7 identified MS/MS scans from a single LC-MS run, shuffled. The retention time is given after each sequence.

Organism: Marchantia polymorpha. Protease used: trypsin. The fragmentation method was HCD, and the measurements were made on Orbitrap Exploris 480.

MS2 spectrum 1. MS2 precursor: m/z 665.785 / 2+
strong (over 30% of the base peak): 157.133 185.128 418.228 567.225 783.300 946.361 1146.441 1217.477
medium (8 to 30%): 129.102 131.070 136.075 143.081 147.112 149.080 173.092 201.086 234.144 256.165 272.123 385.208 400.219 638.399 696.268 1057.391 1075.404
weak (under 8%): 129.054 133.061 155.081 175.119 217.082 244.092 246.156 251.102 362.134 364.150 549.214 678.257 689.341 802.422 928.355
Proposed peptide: IAAEYSEC[+45.9877]PSSK [near certain]
Fragment ions: 129.102 = y1-H2O | 136.075 = imm(Y) | 143.081 = AA internal | 147.112 = y1 | 157.133 = a2 | 173.092 = AE-CO internal | 185.128 = b2 | 201.086 = AE internal | 217.082 = SE internal | 234.144 = y2 | 251.102 = YS internal | 256.165 = b3 | 272.123 = AAE internal | 364.150 = AEY internal | 385.208 = b4 | 400.219 = y4-H2O | 418.228 = y4 | 549.214 = y5-H2O | 567.225 = y5 | 678.257 = y6-H2O | 696.268 = y6 | 783.300 = y7 | 928.355 = y8-H2O | 946.361 = y8 | 1057.391 = y9-H2O | 1075.404 = y9 | 1146.441 = y10 | 1217.477 = y11
tR = 54.6 min

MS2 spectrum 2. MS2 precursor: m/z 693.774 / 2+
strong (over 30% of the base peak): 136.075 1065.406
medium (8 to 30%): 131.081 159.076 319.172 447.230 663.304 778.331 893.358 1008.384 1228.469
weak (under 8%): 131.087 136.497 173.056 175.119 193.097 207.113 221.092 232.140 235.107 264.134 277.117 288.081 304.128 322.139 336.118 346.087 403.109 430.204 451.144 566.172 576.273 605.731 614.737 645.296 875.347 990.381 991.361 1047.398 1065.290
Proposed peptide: SAYGDDDSEQSGR [near certain]
Fragment ions: 131.081 = a2 | 136.075 = imm(Y) | 159.076 = b2 | 173.056 = GD internal | 175.119 = y1 | 193.097 = YG-CO internal | 207.113 = AY-CO internal | 221.092 = YG internal | 232.140 = y2 | 235.107 = AY internal | 288.081 = GDD internal | 304.128 = b3-H2O | 319.172 = y3 | 322.139 = b3 | 336.118 = YGD internal | 346.087 = DDD internal | 403.109 = GDDD internal | 430.204 = y4-NH3 | 447.230 = y4 | 451.144 = YGDD internal | 576.273 = y5 | 605.731 = y11-H2O²⁺ | 614.737 = y11²⁺ | 645.296 = y6-H2O | 663.304 = y6 | 778.331 = y7 | 875.347 = y8-H2O | 893.358 = y8 | 990.381 = y9-H2O | 991.361 = y9-NH3 | 1008.384 = y9 | 1047.398 = y10-H2O | 1065.406 = y10 | 1228.469 = y11
tR = 24.4 min

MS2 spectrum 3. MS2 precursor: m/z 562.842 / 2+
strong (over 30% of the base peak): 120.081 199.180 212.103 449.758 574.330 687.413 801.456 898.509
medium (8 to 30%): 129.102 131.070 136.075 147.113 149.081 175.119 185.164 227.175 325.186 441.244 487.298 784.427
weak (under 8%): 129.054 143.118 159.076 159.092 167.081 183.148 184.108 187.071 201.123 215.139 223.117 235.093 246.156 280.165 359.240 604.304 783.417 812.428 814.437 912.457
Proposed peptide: LIPNISQLAR [near certain]
Fragment ions: 175.119 = y1 | 184.108 = PN-CO internal | 199.180 = a2 | 201.123 = IS internal | 212.103 = PN internal | 227.175 = b2 | 246.156 = y2 | 325.186 = IPN internal | 359.240 = y3 | 441.244 = y8-NH3²⁺ | 449.758 = y8²⁺ | 487.298 = y4 | 574.330 = y5 | 687.413 = y6 | 784.427 = y7-NH3 | 801.456 = y7 | 898.509 = y8
tR = 81.1 min

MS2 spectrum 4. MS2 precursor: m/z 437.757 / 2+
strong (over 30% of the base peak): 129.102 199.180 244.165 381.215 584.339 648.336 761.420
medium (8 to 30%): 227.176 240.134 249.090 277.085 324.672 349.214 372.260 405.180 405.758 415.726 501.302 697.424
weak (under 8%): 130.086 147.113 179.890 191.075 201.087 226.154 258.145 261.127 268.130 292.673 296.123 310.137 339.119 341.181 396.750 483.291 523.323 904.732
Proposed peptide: LLM[+15.9949]EKPK [near certain]
Fragment ions: 129.102 = y1-H2O | 130.086 = y1-NH3 | 147.113 = y1 | 199.180 = a2 | 226.154 = y2-H2O | 227.176 = b2 | 240.134 = EK-H2O internal | 244.165 = y2 | 249.090 = M[+15.9949]E-CO internal | 258.145 = EK internal | 261.127 = LM[+15.9949] internal | 277.085 = M[+15.9949]E internal | 292.673 = y5-CH4SO²⁺ | 324.672 = y5²⁺ | 349.214 = y6-CH4SO²⁺ | 372.260 = y3 | 381.215 = y6²⁺ | 405.180 = M[+15.9949]EK internal | 405.758 = parent-CH4SO²⁺ | 483.291 = y4-H2O | 501.302 = y4 | 584.339 = y5-CH4SO | 648.336 = y5 | 697.424 = y6-CH4SO | 761.420 = y6
tR = 17.3 min

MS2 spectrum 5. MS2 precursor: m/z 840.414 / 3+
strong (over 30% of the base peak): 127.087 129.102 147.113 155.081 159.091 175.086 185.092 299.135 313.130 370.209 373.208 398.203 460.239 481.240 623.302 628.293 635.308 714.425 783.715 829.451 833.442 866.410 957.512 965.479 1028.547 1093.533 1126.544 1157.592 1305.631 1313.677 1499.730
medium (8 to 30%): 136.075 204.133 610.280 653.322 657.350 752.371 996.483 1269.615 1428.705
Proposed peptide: LGPPYTYEVADGVEAQDGRPSIGK [near certain]
Fragment ions: 129.102 = y1-H2O | 136.075 = imm(Y) | 147.113 = y1 | 204.133 = y2 | 657.350 = y13²⁺ | 714.425 = y7 | 783.715 = y22³⁺ | 829.451 = y8 | 957.512 = y9 | 996.483 = y19²⁺ | 1028.547 = y10 | 1126.544 = y21²⁺ | 1157.592 = y11 | 1313.677 = y13 | 1428.705 = y14 | 1499.730 = y15
tR = 78.7 min

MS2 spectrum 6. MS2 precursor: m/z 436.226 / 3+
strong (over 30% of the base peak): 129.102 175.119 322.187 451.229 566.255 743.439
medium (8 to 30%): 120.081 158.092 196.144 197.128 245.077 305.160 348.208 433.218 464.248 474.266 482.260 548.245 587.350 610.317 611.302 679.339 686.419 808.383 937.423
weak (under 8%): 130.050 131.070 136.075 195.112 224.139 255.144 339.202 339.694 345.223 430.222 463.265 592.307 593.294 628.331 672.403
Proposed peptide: QLKEEIDEFR [near certain]
Fragment ions: 120.081 = imm(F) | 158.092 = y1-NH3 | 175.119 = y1 | 224.139 = b2-H2O | 245.077 = DE internal | 305.160 = y2-NH3 | 322.187 = y2 | 430.222 = parent-H2O³⁺ | 433.218 = y3-H2O | 451.229 = y3 | 482.260 = b4-NH3 | 548.245 = y4-H2O | 566.255 = y4 | 610.317 = b5-H2O | 611.302 = b5-NH3 | 628.331 = b5 | 679.339 = y5 | 808.383 = y6 | 937.423 = y7
tR = 57.3 min

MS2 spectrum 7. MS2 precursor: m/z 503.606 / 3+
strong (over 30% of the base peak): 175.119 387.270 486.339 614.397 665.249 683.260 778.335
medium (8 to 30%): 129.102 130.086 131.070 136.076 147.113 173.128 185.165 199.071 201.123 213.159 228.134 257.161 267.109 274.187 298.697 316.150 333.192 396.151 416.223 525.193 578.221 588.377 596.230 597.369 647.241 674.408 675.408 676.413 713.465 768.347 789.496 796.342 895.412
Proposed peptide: EEHEASLVQVLVR [near certain]
Fragment ions: 173.128 = SL-CO internal | 175.119 = y1 | 185.165 = LV-CO internal | 201.123 = SL internal | 213.159 = LV internal | 228.134 = VQ internal | 257.161 = y2-NH3 | 267.109 = EH internal | 274.187 = y2 | 387.270 = y3 | 396.151 = b3 | 486.339 = y4 | 525.193 = b4 | 578.221 = b5-H2O | 596.230 = b5 | 597.369 = y5-NH3 | 614.397 = y5 | 665.249 = b6-H2O | 683.260 = b6 | 713.465 = y6 | 768.347 = a7 | 778.335 = b7-H2O | 796.342 = b7 | 895.412 = b8
tR = 76.0 min